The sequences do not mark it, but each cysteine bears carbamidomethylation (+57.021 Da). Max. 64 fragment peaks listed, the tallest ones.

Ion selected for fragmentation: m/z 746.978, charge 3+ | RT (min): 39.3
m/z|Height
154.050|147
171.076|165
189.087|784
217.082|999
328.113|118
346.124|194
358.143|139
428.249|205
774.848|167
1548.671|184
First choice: SEESEEPMETDQNAKEEEK 60%
Measured neutral mass: 2237.912 Da
Matched peaks:
- 1548.671: y13
- 774.848: y13++
- 217.082: b2 +SE
- 346.124: b3 +E
- 328.113: b3-H2O
- 189.087: a2
- 358.143: int(EPM)

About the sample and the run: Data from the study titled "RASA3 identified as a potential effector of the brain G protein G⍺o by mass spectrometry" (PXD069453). Sample: Mus musculus. Sample conditions: material: whole brain lysate immunoprecipitate; treatment: control IgG IP; extract: gel plug in-gel tryptic digest. Proteolysis was carried out with trypsin. These spectra were measured on Q Exactive Plus.